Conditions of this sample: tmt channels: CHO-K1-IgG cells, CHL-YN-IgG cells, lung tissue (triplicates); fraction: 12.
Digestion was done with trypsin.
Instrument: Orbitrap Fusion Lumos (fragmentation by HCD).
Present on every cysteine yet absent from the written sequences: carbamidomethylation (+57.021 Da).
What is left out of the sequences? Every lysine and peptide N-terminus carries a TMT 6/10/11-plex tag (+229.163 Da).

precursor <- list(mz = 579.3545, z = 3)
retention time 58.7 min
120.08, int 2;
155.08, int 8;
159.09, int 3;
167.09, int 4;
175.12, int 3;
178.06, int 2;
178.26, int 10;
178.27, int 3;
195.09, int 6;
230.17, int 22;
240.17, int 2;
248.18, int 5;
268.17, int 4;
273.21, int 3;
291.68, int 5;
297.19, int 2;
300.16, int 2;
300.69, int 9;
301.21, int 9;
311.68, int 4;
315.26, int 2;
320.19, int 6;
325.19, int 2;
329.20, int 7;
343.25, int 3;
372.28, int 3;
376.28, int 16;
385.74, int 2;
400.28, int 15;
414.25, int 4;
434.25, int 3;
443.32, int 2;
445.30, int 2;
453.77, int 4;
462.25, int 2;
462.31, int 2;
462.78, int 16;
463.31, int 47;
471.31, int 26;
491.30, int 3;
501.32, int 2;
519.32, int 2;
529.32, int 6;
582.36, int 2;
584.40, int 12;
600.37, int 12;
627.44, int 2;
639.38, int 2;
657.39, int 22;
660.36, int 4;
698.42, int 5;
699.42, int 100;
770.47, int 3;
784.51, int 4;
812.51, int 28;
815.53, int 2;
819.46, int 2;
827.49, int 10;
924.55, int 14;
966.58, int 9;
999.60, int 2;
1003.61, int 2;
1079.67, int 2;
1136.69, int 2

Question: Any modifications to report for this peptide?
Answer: Negative.

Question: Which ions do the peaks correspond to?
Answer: 376.28 y_1 | 463.31 y_2 | 600.37 y_3 | 300.69 y_3 2+ | 657.39 y_4 | 329.20 y_4 2+ | 770.47 y_5 | 385.74 y_5 2+ | 827.49 y_6 | 414.25 y_6 2+ | 924.55 y_7 | 462.78 y_7 2+ | 519.32 y_8 2+ | 301.21 b_1 | 400.28 b_2 | 471.31 b_3 | 584.40 b_4 | 699.42 b_5 | 812.51 b_6 | 966.58 b_8 | 1079.67 b_9 | 1136.69 b_10 | 445.30 y_2-H2O | 582.36 y_3-H2O | 291.68 y_3-H2O 2+ | 639.38 y_4-H2O | 320.19 y_4-H2O 2+ | 453.77 y_7-H2O 2+ | 273.21 a_1 | 372.28 a_2 | 443.32 a_3 | 784.51 a_6 | 155.08 internal PG | 167.09 internal GH-CO | 195.09 internal GH | 268.17 internal LPG | 300.16 internal AID | 325.19 internal PGLG | 462.25 internal PGLGH | 230.17 tag ion

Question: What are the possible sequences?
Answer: AVAIDLPGLGHSK, very high

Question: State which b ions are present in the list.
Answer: b1, b2, b3, b4, b5, b6, b8, b9 and b10.

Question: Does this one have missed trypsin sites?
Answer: Zero.